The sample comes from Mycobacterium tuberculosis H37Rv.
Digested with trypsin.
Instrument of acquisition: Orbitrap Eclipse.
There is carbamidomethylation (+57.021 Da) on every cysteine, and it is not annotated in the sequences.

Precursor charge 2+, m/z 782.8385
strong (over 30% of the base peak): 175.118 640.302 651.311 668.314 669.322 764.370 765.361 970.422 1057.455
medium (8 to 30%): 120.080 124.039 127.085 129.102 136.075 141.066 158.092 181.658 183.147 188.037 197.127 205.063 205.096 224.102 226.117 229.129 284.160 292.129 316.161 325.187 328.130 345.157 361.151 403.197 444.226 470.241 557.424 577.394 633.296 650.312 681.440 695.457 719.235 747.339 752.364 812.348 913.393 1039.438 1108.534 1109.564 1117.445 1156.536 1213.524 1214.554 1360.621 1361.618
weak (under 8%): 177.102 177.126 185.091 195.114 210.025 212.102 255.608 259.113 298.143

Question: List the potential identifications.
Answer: GM(+15.99)FGVSGTGDTSGYGR
Confidence: 99%
Alternatives: nothing close

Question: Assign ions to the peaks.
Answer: 175.118 y1, 640.302 y6, 812.348 y8, 913.393 y9, 970.422 y10, 1057.455 y11, 1156.536 y12, 1213.524 y13, 1360.621 y14, 205.063 b2, 158.092 y1-NH3, 1039.438 y11-H2O, 141.066 b2-CH4SO, 345.157 b4-CH4SO, 120.080 immonium F, 136.075 immonium Y, 1361.618 y14 iso1

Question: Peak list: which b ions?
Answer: b2.

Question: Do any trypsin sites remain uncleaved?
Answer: Missed cleavages: none.